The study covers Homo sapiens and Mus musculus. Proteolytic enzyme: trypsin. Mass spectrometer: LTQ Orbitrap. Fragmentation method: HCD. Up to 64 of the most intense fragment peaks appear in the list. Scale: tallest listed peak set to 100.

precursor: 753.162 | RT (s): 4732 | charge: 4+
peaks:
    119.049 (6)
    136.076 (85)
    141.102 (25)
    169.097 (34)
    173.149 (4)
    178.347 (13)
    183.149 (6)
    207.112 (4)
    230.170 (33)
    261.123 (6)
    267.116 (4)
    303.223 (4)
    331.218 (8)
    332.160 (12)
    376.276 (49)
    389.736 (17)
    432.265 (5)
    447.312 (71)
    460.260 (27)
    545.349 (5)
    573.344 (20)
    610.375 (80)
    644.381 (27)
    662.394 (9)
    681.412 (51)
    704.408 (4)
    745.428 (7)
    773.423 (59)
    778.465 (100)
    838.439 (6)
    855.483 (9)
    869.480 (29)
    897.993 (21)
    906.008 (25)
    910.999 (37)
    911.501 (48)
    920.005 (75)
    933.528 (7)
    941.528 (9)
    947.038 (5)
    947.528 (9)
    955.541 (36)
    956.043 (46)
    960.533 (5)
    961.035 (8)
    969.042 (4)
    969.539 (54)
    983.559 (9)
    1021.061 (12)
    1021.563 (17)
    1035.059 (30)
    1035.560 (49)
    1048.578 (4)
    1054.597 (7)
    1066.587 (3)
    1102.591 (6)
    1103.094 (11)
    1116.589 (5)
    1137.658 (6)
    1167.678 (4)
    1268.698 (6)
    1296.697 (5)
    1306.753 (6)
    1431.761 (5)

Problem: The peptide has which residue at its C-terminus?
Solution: Lysine, K.

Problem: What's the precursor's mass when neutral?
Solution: 3008.619 Da [(m/z − 1.00728) × 4].

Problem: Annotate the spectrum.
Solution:
- 136.076: Y immonium
- 141.102: internal PA-CO
- 169.097: internal PA
- 230.170: whole tag
- 261.123: internal YP
- 303.223: a(1)+
- 331.218: b(1)+
- 332.160: internal YPA
- 376.276: y(1)+
- 389.736: y(5)++
- 432.265: a(2)+
- 447.312: y(2)+
- 460.260: b(2)+
- 545.349: a(3)+
- 573.344: b(3)+
- 610.375: y(3)+
- 644.381: b(4)+
- 662.394: b(10)++
- 681.412: y(4)+
- 745.428: a(5)+
- 773.423: b(5)+
- 778.465: y(5)+
- 869.480: b(14)++
- 910.999: b(15)-H2O++
- 911.501: b(15)-NH3++
- 920.005: b(15)++
- 941.528: y(6)+
- 960.533: b(16)-H2O++
- 961.035: b(16)-NH3++
- 969.539: b(16)++
- 983.559: b(7)+
- 1035.059: b(17)++
- 1035.560: b(17)++ M+1
- 1054.597: b(8)+
- 1116.589: b(18)++
- 1167.678: b(9)+
- 1306.753: b(10)-NH3+

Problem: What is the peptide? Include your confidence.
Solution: [TMT6plex]-TELAEPIAIRPTSETVMYPAYAK[TMT6plex] - 99%